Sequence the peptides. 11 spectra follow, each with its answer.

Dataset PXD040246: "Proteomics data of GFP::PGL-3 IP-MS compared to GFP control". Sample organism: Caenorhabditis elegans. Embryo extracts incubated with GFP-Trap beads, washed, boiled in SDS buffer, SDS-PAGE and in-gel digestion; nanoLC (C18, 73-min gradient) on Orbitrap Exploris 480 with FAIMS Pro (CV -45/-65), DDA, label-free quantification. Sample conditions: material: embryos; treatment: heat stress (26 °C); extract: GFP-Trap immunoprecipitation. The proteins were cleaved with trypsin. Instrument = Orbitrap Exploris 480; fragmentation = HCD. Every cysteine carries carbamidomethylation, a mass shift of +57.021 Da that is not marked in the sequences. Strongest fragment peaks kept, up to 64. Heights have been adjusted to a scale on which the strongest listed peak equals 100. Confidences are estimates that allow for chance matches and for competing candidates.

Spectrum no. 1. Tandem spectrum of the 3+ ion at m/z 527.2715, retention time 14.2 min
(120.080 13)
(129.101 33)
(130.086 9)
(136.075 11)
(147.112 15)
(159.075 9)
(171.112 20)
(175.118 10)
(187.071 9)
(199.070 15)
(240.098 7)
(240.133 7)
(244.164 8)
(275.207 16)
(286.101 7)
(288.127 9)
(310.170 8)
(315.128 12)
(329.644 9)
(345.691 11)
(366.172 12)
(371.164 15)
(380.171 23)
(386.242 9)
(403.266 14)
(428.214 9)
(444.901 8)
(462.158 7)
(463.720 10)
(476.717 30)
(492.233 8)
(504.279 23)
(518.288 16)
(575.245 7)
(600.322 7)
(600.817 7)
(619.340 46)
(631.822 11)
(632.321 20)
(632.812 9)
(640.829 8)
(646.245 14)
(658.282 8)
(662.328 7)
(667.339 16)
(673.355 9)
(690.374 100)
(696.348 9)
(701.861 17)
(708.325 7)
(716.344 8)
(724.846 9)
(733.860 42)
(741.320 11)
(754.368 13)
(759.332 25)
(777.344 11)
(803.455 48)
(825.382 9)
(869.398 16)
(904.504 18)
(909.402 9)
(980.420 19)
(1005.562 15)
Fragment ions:
y1 +K 147.11
y2 +K 275.21
y3 +Q 403.27
y4 +D 518.29
y5 +T 619.34
y5^2 310.17
y6 +A 690.37
y6^2 345.69
y7 +I 803.46
y8 +T 904.50
y9 +T 1005.56
y11^2 +QM[Oxidation] 640.83
y13^2 +GE 733.86
b2 +IG 171.11
b4 +EQ 428.21
b5 +M[Oxidation] 575.25
b7 +TT 777.34
y1-H2O 129.10
y1-NH3 130.09
y3-NH3 386.24
y6-NH3 673.36
y11-H2O^2 631.82
y11-NH3^2 632.32
y12-H2O^2 696.35
y13-CH4SO^2 701.86
y13-H2O^2 724.85
b6-H2O 658.28
b7-H2O 759.33
int GE-CO 159.08
int GE 187.07
int GEQ 315.13
Peptide matches:
1. IGEQM[Oxidation]TTIATDQKK	very strong
Mods: oxidation on M5 | Formula: C65H114N18O25S | Source protein: Proteasome subunit beta type-3 (pbs-3, Q23237) | Position in protein: 28-41 | Measured neutral mass: 1578.793 Da

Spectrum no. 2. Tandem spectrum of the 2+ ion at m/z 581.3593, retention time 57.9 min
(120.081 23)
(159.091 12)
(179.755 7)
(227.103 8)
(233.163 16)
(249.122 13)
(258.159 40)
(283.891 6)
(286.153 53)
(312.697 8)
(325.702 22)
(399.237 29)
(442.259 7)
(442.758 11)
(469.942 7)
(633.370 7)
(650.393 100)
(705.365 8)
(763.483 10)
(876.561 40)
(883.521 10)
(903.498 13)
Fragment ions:
y6 650.39
y6^2 325.70
y7 +I 763.48
y8 +L 876.56
b2 +WV 286.15
b3 +L 399.24
y6-NH3 633.37
a2 258.16
immonium W 159.09
Peptide matches:
1. WVLIPPIAPR	strong
Mods: none | Formula: C58H92N14O11 | Source protein: Bifunctional arginine demethylase and lysyl-hydroxylase psr-1 (psr-1, Q9GYI4) | Position in protein: 211-220 | Measured neutral mass: 1160.704 Da

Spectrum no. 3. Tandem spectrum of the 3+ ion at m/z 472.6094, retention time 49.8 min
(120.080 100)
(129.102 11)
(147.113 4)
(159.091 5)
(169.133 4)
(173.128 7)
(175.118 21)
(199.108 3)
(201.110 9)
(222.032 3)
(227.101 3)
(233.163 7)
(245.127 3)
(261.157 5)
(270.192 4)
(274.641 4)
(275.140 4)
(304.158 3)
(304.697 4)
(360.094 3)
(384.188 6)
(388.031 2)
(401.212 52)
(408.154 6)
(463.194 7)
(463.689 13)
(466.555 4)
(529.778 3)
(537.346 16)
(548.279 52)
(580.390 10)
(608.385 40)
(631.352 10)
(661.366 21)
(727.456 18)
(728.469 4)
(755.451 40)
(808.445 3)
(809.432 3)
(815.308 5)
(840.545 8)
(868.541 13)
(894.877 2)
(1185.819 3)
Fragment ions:
y1 +R 175.12
y2 +E 304.16
y3 +P 401.21
y3^2 201.11
y4 +F 548.28
y4^2 274.64
y5 +L 661.37
y6 +F 808.45
b2 +LR 270.19
b5 +PVA 537.35
b6 +A 608.39
b6^2 304.70
b7 +F 755.45
b8 +L 868.54
y3-NH3 384.19
a6 580.39
a7 727.46
a8 840.55
int PE-CO 199.11
int PE 227.10
int FL-CO 233.16
int FP 245.13
int FL 261.16
immonium F 120.08
Peptide matches:
1. LRPVAAFLFPER	very strong
Mods: none | Formula: C68H106N18O15 | Source protein: PRotein arginine MethylTransferase (prmt-9, O02325) | Position in protein: 643-654 | Measured neutral mass: 1414.806 Da

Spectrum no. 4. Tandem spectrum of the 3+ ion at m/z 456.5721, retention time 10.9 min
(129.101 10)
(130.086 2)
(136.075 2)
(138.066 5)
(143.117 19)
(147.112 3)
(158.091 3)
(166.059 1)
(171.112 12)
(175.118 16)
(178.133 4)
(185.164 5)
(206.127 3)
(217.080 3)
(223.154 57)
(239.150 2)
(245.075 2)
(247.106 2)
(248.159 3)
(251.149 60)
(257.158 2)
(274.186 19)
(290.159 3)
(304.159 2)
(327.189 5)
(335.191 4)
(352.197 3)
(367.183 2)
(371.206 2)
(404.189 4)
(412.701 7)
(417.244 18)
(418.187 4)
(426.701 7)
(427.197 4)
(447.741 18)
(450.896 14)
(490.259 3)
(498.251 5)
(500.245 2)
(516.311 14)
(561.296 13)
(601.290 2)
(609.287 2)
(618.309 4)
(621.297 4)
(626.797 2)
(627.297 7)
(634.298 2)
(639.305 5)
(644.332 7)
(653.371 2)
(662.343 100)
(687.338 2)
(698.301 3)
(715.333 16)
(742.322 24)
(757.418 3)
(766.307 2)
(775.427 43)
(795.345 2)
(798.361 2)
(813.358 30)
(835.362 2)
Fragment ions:
y1 +R 175.12
y2 +E 304.16
y3 +I 417.24
y4 +V 516.31
y5 +H 653.37
y5^2 327.19
b3 +VRD 371.21
b4 +E 500.25
b5 +T 601.29
b6 +N 715.33
b7^2 +H 426.70
y1-NH3 158.09
b2-NH3 239.15
b6-NH3 698.30
b7-NH3 835.36
b7-NH3^2 418.19
a6 687.34
parent-NH3^3 450.90
Peptide matches:
1. VRDETNHVIER	very strong
Mods: none | Formula: C56H94N20O20 | Source protein: Uncharacterized protein (C08F8.3, S6FN37) | Position in protein: 207-217 | Measured neutral mass: 1366.694 Da

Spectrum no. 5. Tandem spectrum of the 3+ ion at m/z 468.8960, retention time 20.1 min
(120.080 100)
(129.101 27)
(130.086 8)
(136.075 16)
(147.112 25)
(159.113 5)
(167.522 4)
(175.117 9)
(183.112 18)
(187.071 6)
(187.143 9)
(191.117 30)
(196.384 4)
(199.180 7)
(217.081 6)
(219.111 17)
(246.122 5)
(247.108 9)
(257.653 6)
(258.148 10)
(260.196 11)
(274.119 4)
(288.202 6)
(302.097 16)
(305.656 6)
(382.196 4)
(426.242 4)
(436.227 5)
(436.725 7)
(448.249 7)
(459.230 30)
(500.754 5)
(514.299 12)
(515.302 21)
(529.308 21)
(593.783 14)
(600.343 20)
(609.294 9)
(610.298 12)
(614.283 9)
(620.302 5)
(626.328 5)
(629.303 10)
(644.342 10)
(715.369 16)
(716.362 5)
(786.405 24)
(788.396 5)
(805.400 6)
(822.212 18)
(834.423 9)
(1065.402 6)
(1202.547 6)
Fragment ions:
y1 +K 147.11
y4 +PER 529.31
y5 +A 600.34
y6 +D 715.37
y7 +A 786.41
y9^2 +DV 500.75
y11^2 +AD 593.78
y12^2 +A 629.30
b2 +FA 219.11
y1-H2O 129.10
y1-NH3 130.09
y12-H2O^2 620.30
a2 191.12
int AD 187.07
int ADD 302.10
immonium F 120.08
Peptide matches:
1. FAADDVADAPERK	very strong
Mods: none | Formula: C60H93N17O22 | Source protein: Protein F29A7.6 (F29A7.6, O16207) | Position in protein: 169-181 | Measured neutral mass: 1403.666 Da

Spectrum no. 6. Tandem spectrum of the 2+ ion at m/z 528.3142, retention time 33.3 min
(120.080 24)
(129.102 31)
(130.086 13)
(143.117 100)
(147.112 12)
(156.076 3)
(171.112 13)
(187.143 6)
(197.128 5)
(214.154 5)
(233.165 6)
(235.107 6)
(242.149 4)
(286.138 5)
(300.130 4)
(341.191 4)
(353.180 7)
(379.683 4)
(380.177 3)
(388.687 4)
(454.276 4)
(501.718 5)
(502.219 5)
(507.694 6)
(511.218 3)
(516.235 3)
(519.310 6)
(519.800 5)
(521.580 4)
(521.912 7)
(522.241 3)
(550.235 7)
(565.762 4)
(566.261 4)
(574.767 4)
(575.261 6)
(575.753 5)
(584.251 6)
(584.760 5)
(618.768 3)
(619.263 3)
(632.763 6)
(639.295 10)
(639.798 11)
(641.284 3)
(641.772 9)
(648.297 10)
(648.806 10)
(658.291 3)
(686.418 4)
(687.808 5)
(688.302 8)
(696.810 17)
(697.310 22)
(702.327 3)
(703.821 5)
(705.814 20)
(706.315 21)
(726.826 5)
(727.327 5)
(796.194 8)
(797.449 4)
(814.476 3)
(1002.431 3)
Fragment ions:
y1 +K 147.11
y6 686.42
y7 +Q 814.48
b2 +QL 242.15
y1-H2O 129.10
y1-NH3 130.09
y7-NH3 797.45
b3-NH3 353.18
a2 214.15
parent-H2O^2 519.31
parent-NH3^2 519.80
Peptide matches:
1. QLQLQLNAK	strong
Mods: none | Formula: C46H82N14O14 | Source protein: DUF4476 domain-containing protein (CELE_R148.3, Q8ITY8) | Position in protein: 555-563 | Measured neutral mass: 1054.614 Da

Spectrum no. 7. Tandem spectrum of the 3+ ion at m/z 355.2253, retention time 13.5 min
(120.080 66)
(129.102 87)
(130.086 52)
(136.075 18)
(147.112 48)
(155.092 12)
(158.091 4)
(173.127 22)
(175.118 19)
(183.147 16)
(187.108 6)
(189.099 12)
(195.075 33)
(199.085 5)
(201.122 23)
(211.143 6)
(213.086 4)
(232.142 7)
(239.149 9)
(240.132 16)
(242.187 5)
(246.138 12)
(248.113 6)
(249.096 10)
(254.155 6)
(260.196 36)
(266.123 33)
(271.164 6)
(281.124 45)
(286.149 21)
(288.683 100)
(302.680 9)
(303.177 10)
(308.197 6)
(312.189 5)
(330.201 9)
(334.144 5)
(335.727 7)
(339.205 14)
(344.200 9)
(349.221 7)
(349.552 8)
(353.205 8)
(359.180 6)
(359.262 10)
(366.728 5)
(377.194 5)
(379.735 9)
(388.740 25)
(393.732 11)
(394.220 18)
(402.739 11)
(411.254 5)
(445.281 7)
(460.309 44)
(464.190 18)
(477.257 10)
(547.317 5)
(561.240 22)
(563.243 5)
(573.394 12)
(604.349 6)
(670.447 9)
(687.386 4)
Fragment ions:
y1 +K 147.11
y2 +L 260.20
y3 +V 359.26
y4 +T 460.31
y5 +I 573.39
y6 +P 670.45
y6^2 335.73
b2 +HQ 266.12
b3 +K 394.22
b4^2 +P 246.14
b5 +I 604.35
b5^2 302.68
b6^2 +T 353.21
b7^2 +V 402.74
y1-H2O 129.10
y1-NH3 130.09
y2-H2O 242.19
b2-H2O 248.11
b2-NH3 249.10
b3-NH3 377.19
b3-NH3^2 189.10
b6-H2O 687.39
b6-H2O^2 344.20
b7-H2O^2 393.73
parent-H2O^3 349.22
parent-NH3^3 349.55
int PIT 312.19
Peptide matches:
1. HQKPITVLK	very strong
Mods: none | Formula: C49H86N14O12 | Source protein: Elongator complex protein 2 (elpc-2, Q9NEW7) | Position in protein: 59-67 | Measured neutral mass: 1062.654 Da

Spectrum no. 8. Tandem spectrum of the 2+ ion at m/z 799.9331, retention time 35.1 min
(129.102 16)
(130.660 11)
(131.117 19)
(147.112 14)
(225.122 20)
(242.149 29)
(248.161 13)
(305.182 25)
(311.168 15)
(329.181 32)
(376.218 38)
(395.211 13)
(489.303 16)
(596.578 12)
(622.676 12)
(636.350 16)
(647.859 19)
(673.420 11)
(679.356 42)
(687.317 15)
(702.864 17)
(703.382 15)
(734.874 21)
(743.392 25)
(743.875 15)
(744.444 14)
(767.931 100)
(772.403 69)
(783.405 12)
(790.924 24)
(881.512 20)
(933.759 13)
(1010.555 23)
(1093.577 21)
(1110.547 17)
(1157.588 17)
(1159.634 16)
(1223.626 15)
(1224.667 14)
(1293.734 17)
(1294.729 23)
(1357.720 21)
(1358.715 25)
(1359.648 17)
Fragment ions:
y1 +K 147.11
y2 +T 248.16
y3 +G 305.18
y4 +A 376.22
y5 +I 489.30
y7 +LA 673.42
y8 +A 744.44
y9 +H 881.51
y10 +E 1010.56
y11 +M[Oxidation] 1157.59
y13 +SL 1357.72
y13^2 679.36
y14^2 +Q 743.39
b2 +IQ 242.15
b3 +S 329.18
b10 1110.55
b11 +I 1223.63
y1-H2O 129.10
y14-NH3^2 734.87
b2-NH3 225.12
b3-H2O 311.17
b11-CH4SO 1159.63
parent-CH4SO^2 767.93
parent-H2O^2 790.92
y13 iso1 1358.72
Peptide matches:
1. IQSLM[Oxidation]EHALAIAGTK	very strong
Mods: oxidation on M5 | Formula: C69H119N19O22S | Measured neutral mass: 1597.852 Da

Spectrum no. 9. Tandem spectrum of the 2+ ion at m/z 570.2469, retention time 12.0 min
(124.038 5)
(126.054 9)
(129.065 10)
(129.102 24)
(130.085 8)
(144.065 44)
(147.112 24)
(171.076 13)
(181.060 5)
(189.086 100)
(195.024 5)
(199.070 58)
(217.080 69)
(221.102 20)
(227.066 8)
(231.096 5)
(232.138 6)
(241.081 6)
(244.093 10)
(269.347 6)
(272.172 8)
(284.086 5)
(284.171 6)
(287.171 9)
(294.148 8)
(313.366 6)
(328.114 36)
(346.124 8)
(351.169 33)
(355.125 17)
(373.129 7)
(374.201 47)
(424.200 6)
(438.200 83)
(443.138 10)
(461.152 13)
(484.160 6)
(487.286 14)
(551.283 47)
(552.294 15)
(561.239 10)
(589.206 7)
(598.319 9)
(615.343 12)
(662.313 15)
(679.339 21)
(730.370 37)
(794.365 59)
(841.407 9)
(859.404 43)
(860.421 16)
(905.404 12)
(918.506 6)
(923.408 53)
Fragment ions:
y1 +K 147.11
y2 +M[Oxidation] 294.15
y3 +G 351.17
y4 +S 438.20
y5 +I 551.28
y6 +Q 679.34
y7 +D 794.37
y8 +E 923.41
b2 +DT 217.08
b3 +E 346.12
b4 +D 461.15
b5 +Q 589.21
y1-H2O 129.10
y1-NH3 130.09
y3-CH4SO 287.17
y4-CH4SO 374.20
y5-CH4SO 487.29
y6-CH4SO 615.34
y6-NH3 662.31
y7-CH4SO 730.37
y8-H2O 905.40
b2-H2O 199.07
b3-H2O 328.11
b4-H2O 443.14
a2 189.09
parent-H2O^2 561.24
int TE 231.10
int DQ 244.09
Peptide matches:
1. DTEDQISGM[Oxidation]K	very strong
Mods: oxidation on M9 | Formula: C44H74N12O21S | Source protein: Probable V-type proton ATPase subunit G (vha-10, P91303) | Position in protein: 76-85 | Measured neutral mass: 1138.479 Da

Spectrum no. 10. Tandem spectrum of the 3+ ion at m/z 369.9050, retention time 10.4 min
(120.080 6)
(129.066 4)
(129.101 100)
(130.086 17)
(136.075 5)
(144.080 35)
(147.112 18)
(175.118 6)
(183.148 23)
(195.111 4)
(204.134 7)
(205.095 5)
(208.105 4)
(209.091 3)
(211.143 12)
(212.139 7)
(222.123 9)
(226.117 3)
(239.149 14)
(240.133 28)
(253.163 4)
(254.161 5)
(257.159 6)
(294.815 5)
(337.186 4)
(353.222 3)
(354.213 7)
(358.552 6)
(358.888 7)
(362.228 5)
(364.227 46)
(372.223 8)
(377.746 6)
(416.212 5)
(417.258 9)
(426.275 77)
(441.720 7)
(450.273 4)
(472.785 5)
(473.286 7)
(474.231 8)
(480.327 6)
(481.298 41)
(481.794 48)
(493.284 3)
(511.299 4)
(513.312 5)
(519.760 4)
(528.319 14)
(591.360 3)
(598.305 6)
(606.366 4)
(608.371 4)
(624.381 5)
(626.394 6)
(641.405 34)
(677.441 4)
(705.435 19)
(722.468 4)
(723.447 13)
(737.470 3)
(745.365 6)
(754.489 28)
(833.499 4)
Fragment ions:
y1 +K 147.11
y3 +PQ 372.22
y4 +R 528.32
y5 +I 641.41
y6 +L 754.49
y6^2 377.75
y7^2 +P 426.28
b2 +KQ 257.16
b3 +P 354.21
b8^2 481.30
y1-H2O 129.10
y1-NH3 130.09
y4-NH3 511.30
y5-NH3 624.38
y6-NH3 737.47
y8-NH3^2 481.79
b2-H2O 239.15
b2-NH3 240.13
b2-H2O^2 120.08
b3-NH3 337.19
b4-NH3 450.27
b8-NH3^2 472.79
parent-NH3^3 364.23
int PL-CO 183.15
int PL 211.14
int QP 226.12
int RP 254.16
int PLIR 480.33
int PLIRPQ 705.44
Peptide matches:
1. KQPLIRPQK	very strong
Mods: none | Formula: C50H90N16O12 | Source protein: Alpha-catenin-like protein hmp-1 (hmp-1, P90947) | Position in protein: 868-876 | Measured neutral mass: 1106.693 Da

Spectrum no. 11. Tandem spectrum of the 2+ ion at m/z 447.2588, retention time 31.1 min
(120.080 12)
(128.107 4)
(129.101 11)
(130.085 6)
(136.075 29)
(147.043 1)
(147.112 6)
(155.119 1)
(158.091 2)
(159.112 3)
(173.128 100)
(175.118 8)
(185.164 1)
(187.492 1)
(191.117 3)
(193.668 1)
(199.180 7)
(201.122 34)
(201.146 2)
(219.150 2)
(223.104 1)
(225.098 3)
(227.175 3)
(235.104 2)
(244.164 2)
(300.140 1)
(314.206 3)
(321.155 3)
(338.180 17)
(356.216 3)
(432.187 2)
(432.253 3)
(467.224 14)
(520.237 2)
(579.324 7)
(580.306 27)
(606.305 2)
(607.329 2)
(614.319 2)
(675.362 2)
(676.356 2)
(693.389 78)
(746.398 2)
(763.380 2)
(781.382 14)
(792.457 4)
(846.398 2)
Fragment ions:
y1 +R 175.12
y2 +Y 338.18
y3 +E 467.22
y4 +I 580.31
y5 +L 693.39
y6 +V 792.46
b2 +TV 201.12
b3 +L 314.21
y1-NH3 158.09
y2-NH3 321.16
a2 173.13
int LI-CO 199.18
int LI 227.18
int LIE 356.22
immonium Y 136.08
Peptide matches:
1. TVLIEYR	very strong
Mods: none | Formula: C41H68N10O12 | Source protein: DUF1308 domain-containing protein (CELE_F33G12.3, Q19987) | Position in protein: 121-127 | Measured neutral mass: 892.503 Da